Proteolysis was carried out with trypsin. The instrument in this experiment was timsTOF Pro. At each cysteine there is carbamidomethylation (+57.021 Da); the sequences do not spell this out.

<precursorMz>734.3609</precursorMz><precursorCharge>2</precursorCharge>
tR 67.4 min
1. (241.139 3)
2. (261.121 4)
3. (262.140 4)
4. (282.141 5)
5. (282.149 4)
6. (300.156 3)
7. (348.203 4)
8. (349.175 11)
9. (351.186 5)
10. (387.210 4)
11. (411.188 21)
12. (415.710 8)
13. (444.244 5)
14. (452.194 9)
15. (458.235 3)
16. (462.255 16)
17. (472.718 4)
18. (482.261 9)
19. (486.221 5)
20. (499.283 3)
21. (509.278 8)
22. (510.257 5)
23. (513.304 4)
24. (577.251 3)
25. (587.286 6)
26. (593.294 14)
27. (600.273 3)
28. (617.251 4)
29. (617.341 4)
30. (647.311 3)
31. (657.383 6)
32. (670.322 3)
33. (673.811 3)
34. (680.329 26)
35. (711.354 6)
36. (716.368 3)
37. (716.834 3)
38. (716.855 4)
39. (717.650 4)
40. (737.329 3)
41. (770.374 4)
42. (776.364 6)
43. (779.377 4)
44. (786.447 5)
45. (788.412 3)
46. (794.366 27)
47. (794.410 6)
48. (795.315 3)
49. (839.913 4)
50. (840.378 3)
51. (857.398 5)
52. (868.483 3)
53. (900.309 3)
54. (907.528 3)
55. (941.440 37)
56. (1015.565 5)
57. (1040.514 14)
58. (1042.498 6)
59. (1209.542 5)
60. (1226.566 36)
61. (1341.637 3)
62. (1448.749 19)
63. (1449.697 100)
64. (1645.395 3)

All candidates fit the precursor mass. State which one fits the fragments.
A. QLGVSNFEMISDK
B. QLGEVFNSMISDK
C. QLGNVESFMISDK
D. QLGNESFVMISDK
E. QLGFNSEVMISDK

Which one? B, QLGEVFNSMISDK. The counts of b and y ions that match are 6 for A, 10 for B, 6 for C, 7 for D and 8 for E.

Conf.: 99%
Peak labels: 262.140 y2, 282.149 b3-NH3, 300.156 internal LGE, 349.175 y3, 411.188 b4-NH3, 444.244 y4-H2O, 462.255 y4, 509.278 b5-H2O, 510.257 b5-NH3, 593.294 y5, 670.322 y12^2+, 680.329 y6, 770.374 b7-H2O, 776.364 y7-H2O, 794.366 y7, 941.440 y8, 1040.514 y9, 1209.542 y11-NH3, 1226.566 y11